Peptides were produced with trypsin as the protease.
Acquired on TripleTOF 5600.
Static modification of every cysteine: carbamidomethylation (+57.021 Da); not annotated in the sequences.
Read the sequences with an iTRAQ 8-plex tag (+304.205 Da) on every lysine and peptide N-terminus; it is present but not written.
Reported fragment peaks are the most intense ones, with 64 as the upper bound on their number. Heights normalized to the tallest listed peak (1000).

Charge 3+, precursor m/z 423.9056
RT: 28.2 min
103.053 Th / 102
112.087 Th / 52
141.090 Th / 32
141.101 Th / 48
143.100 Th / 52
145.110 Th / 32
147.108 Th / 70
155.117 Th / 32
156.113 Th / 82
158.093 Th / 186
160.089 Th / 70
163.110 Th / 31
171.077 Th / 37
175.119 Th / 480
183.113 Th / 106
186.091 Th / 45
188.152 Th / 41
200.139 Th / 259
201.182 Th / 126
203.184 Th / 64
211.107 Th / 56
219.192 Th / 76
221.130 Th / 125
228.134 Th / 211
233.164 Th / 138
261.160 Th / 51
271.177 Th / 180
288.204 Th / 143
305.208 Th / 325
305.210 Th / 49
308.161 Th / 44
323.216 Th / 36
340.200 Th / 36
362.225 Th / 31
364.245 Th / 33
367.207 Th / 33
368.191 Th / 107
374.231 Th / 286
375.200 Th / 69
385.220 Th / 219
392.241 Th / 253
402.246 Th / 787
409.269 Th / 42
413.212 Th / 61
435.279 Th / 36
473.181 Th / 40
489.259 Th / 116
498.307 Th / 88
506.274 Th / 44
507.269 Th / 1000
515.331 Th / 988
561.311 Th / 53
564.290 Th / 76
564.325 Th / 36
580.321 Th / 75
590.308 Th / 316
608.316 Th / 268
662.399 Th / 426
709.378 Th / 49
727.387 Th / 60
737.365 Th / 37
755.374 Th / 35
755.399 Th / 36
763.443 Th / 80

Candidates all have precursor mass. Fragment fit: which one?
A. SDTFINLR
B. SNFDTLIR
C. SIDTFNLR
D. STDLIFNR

SDTFINLR, candidate A. Matched b and y ions stand at 10 for A, 3 for B, 4 for C and 4 for D.

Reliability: confident, 99%
Assigned peaks: 112.087 -> immonium R-NH3, 158.093 -> y1-NH3, 175.119 -> y1, 200.139 -> internal IN-CO, 228.134 -> internal IN, 233.164 -> internal FI-CO, 261.160 -> internal FI, 271.177 -> y2-NH3, 288.204 -> y2, 305.210 -> tag ion, 364.245 -> a1, 375.200 -> internal FIN, 385.220 -> y3-NH3, 392.241 -> b1, 402.246 -> y3, 489.259 -> b2-H2O, 498.307 -> y4-NH3, 507.269 -> b2, 515.331 -> y4, 580.321 -> a3, 590.308 -> b3-H2O, 608.316 -> b3, 662.399 -> y5, 737.365 -> b4-H2O, 755.399 -> b4, 763.443 -> y6